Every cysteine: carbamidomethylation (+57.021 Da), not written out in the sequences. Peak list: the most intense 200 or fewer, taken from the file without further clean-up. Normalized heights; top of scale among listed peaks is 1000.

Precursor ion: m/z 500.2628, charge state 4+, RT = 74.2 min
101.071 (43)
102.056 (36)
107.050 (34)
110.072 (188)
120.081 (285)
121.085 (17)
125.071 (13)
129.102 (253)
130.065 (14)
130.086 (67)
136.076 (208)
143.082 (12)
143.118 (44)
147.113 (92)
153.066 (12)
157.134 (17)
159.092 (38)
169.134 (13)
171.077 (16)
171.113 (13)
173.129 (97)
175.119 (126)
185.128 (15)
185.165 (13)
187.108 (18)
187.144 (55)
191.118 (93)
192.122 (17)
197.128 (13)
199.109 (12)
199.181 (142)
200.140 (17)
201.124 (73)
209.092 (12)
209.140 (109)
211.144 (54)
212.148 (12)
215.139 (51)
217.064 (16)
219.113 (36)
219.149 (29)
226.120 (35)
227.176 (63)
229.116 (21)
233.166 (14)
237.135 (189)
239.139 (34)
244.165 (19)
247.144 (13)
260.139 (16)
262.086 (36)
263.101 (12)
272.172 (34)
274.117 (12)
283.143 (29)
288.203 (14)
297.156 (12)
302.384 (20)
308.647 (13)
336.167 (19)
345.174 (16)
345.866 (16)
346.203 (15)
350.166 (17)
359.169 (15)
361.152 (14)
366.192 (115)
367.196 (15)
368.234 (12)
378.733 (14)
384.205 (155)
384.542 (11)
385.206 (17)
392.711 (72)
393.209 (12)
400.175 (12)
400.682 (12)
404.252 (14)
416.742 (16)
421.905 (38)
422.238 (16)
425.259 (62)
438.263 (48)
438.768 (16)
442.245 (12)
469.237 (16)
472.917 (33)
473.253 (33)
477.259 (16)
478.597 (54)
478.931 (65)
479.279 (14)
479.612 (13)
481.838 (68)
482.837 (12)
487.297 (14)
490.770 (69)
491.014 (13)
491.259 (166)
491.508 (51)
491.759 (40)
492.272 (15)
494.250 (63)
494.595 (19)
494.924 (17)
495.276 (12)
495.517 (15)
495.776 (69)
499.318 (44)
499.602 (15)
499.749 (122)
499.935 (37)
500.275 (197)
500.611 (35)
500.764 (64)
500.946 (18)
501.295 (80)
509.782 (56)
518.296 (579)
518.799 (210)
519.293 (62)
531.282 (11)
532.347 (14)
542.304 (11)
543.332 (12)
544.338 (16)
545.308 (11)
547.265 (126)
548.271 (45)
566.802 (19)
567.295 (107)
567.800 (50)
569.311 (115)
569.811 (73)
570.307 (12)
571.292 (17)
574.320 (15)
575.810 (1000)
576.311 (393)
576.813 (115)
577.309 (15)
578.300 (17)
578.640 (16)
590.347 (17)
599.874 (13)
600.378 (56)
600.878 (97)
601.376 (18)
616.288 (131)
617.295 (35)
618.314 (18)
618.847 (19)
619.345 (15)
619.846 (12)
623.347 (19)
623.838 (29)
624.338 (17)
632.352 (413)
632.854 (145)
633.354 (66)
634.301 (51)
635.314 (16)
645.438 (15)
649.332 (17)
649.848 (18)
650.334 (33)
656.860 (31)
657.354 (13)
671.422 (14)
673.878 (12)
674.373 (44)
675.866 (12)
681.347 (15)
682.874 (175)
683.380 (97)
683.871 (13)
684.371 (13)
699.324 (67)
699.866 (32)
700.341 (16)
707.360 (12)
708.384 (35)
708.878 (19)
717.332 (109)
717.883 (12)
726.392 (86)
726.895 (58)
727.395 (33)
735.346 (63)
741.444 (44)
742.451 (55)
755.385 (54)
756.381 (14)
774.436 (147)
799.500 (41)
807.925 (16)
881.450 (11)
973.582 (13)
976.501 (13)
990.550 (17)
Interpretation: HVFYSTIDWNKLYRR
Reliability: 0.99
Lower-ranked matches: none
Elemental formula: C94H136N26O23
Monoisotopic mass: 1997.0272 Da
Error: -2.5 ppm
Share of listed intensity explained: 57%
Bond coverage: 10 of 14
Source protein: Ribosomal protein S6 kinase alpha-1 (RPS6KA1, Q15418)
Residues: 318-332
Protein's organism: Homo sapiens
Precursor neutral mass: 1997.022 Da
Order not shown by the fragments: H1-V2, K11-R14
Explained peaks: 175.119 y1, 368.234 y5++, 425.259 y6++, 518.296 y7++, 345.866 y7+++, 575.810 y8++, 632.352 y9++, 421.905 y9+++, 682.874 y10++, 726.392 y11++, 807.925 y12++, 237.135 b2, 384.205 b3, 547.265 b4, 634.301 b5, 735.346 b6, 477.259 y3-NH3, 590.347 y4-NH3, 416.742 y6-NH3++, 509.782 y7-NH3++, 566.802 y8-H2O++, 567.295 y8-NH3++, 623.347 y9-H2O++, 623.838 y9-NH3++, 717.883 y11-NH3++, 366.192 b3-H2O, 616.288 b5-H2O, 308.647 b5-H2O++, 717.332 b6-H2O, 359.169 b6-H2O++, 209.140 a2, 187.144 int. TI-CO, 197.128 int. TI-H2O, 201.124 int. ID-CO, 215.139 int. TI, 219.149 int. VF-CO, 229.116 int. ID, 247.144 int. VF, 519.293 int. NKLY, 110.072 imm H, 120.081 imm F, 136.076 imm Y, 159.092 imm W, 121.085 imm F isotope, 346.203 y7+++ isotope, 367.196 b3-H2O isotope, 385.206 b3 isotope, 422.238 y9+++ isotope, 518.799 y7++ isotope, 548.271 b4 isotope, 567.800 y8-NH3++ isotope, 576.311 y8++ isotope, 576.813 y8++ 2nd isotope, 617.295 b5-H2O isotope, 624.338 y9-NH3++ isotope, 632.854 y9++ isotope, 633.354 y9++ 2nd isotope, 683.380 y10++ isotope, 726.895 y11++ isotope, 727.395 y11++ 2nd isotope

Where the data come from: Organism of origin: Homo sapiens. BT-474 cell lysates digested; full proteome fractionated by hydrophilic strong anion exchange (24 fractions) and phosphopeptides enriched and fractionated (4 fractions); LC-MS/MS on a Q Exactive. The sample: material: cultured breast cancer cells. enzyme=trypsin. How were the ions fragmented? By HCD.